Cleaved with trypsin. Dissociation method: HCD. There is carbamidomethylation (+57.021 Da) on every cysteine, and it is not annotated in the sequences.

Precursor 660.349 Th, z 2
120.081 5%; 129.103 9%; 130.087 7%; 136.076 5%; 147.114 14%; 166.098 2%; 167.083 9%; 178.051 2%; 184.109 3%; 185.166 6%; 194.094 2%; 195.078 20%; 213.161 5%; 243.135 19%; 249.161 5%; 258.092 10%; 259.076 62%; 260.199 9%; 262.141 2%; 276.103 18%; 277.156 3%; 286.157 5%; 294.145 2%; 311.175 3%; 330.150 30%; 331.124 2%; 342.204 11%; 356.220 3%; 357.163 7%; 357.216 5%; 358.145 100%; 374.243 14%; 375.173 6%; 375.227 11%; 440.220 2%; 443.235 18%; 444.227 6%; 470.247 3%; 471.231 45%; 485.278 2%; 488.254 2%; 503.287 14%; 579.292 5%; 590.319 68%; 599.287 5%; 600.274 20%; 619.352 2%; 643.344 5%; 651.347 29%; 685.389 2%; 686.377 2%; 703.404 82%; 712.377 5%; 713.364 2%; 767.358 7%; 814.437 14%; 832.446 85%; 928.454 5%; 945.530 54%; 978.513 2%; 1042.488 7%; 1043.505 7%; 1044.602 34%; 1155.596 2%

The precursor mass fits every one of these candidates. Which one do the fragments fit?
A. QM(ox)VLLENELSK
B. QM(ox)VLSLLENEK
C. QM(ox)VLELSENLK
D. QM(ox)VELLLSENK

QM(ox)VLELSENLK, option C.

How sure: 99%
Fragment annotation:
ion	m/z
y1-H2O+	129.10
y1-NH3+	130.09
y1+	147.11
int VL-CO	185.17
int VL	213.16
int LE	243.14
b2-H2O+	258.09
b2-NH3+	259.08
y2+	260.20
b2+	276.10
b3-CH4SO+	311.18
int VLE	342.20
int LEL	356.22
b3-H2O+	357.16
y3-NH3+	357.22
b3-NH3+	358.15
y3+	374.24
b3+	375.17
b4-H2O+	470.25
b4-NH3+	471.23
y4-H2O+	485.28
b4+	488.25
y4+	503.29
y5+	590.32
b5-H2O+	599.29
b5-NH3+	600.27
prec-H2O++	651.35
y6-H2O+	685.39
y6-NH3+	686.38
y6+	703.40
b6-H2O+	712.38
b6-NH3+	713.36
y7-H2O+	814.44
y7+	832.45
b8-H2O+	928.45
y8+	945.53
b9-H2O+	1042.49
y9+	1044.60